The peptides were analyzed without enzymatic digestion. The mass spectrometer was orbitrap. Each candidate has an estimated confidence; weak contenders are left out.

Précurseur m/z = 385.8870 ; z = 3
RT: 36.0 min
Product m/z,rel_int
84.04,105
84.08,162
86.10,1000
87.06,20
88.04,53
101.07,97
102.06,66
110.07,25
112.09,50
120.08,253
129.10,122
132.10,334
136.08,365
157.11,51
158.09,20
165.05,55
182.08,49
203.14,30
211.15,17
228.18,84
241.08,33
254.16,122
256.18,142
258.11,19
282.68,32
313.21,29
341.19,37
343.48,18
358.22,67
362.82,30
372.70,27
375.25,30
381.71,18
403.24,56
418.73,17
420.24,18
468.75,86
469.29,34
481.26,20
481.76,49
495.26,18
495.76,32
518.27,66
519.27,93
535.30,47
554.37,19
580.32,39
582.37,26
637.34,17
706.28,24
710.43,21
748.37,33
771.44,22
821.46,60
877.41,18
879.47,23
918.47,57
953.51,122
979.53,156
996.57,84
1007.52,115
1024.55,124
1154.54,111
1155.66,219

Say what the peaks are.
84.08 K-NH3 immonium | 86.10 L/I immonium | 87.06 N immonium | 101.07 Q immonium | 102.06 E immonium | 112.09 R-NH3 immonium | 132.10 y1 | 203.14 y2 | 254.16 b2 | 258.11 internal QE | 282.68 b5-H2O++ | 341.19 b3 | 420.24 b7++ | 468.75 b8-NH3++ | 469.29 b4 | 554.37 a5 | 582.37 b5 | 710.43 b6 | 821.46 b7-H2O | 953.51 b8 | 1007.52 b9-NH3 | 1024.55 b9

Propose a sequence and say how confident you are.
RPSKIQENAL
Confidence: confident, 99%